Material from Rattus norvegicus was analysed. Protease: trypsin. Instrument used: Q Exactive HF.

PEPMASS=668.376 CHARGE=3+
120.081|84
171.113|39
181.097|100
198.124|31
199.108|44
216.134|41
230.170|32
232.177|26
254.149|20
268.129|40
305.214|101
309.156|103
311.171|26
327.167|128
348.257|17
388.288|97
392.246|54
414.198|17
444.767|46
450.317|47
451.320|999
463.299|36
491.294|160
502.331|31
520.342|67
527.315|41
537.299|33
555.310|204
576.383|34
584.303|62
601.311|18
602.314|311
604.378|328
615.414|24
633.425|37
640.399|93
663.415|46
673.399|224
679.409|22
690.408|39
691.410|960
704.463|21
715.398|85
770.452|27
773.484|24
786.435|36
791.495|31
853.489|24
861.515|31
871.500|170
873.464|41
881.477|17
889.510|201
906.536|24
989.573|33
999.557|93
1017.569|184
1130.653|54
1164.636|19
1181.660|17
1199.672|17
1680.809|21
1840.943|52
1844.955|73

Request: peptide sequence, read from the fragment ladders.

Precursor: m/z 668.376; charge: 3+; neutral mass: 2002.106 Da.

y ladder as read from the C-terminus, with water plus a proton (19.018) as the base:
y1 451.320: +432.302 = K(+304.21)
y2 602.314: +150.994 = C(+47.98)
y3 715.398: +113.084 = L/I
y4 786.435: +71.037 = A
y5 873.464: +87.029 = S
From the last y ion to the whole peptide (MH+): 1129.65 = a stretch that the mass alone does not identify

The b series is read from the N-terminus and starts from a proton (1.007):
b1 491.294: +490.287 = W with the terminal +304.21
b2 604.378: +113.084 = L/I
b3 691.410: +87.032 = S
b5 889.510: +198.100 = a gap consistent with P + T
b6 1017.569: +128.059 = Q
b7 1130.653: +113.084 = L/I

Partial sequence: (tmtpro)-WLS<198.100>QLSALC(triox)K(tmtpro). I and L are not distinguished.

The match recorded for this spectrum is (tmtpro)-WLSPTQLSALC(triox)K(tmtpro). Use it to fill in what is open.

The gap of 198.100 is PT, calculated 198.100.
Total: 2002.105 Da calculated, 2002.106 Da from the precursor.

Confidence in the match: 90%
What each peak is:
internal PT-CO 171.113
internal PT-H2O 181.097
internal PT 199.108
cleaved tag 305.214
internal PTQ-H2O 309.156
internal PTQ 327.167
internal SPTQ 414.198
y1 451.320
a1 463.299
b1 491.294
a2 576.383
y2-H2O 584.303
y2 602.314
b2 604.378
a3 663.415
b3-H2O 673.399
b3 691.410
y3 715.398
b4-H2O 770.452
y4 786.435
a5 861.515
b5-H2O 871.500
y5 873.464
b5 889.510
a6 989.573
b6-H2O 999.557
b6 1017.569
b7 1130.653
b8-H2O 1199.672